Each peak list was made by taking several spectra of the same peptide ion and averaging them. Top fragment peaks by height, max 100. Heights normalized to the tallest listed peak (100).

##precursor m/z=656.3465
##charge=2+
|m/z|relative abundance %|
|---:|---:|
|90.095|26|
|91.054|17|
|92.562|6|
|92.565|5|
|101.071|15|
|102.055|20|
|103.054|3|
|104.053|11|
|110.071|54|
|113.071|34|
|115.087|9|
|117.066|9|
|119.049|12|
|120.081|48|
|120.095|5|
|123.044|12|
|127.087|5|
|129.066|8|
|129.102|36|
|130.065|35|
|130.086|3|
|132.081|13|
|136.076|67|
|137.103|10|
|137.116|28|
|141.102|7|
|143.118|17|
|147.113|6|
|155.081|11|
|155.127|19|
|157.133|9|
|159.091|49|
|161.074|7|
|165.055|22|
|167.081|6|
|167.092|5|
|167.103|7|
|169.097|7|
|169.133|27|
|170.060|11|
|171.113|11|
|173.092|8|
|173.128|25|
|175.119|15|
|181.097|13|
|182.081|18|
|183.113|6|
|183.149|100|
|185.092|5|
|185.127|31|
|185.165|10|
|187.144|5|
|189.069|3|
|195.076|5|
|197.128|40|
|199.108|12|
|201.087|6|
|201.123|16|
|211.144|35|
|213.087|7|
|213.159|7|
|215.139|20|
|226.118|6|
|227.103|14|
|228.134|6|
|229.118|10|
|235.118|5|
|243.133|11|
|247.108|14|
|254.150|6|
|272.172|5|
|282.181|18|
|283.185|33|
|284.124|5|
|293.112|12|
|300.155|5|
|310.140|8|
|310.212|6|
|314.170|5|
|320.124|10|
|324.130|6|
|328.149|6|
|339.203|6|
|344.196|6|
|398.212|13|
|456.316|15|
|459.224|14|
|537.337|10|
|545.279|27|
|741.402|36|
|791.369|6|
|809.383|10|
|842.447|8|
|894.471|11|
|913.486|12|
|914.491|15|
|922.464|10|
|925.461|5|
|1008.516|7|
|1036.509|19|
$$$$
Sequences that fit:
* GMPIATPVFDGAK(+8.01)	very strong
Mods: a heavy SILAC label on K13
Elemental formula: C53[13C]6H94N12[15N]2O17S
Backbone bonds with an ion: 8 of 12
Protein: DNA-directed RNA polymerase subunit beta (rpoB, P0A8V2)
Residues: 1179-1191
Peak annotations:
mz,ion
155.127,y1
283.185,y3
398.212,y4
545.279,y5
741.402,y7
842.447,y8
913.486,y9
189.069,b2
137.116,y1-H2O
161.074,a2
104.053,Imm-M
120.081,Imm-F

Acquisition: The sample was taken from Escherichia coli. Fragment ions were generated by HCD.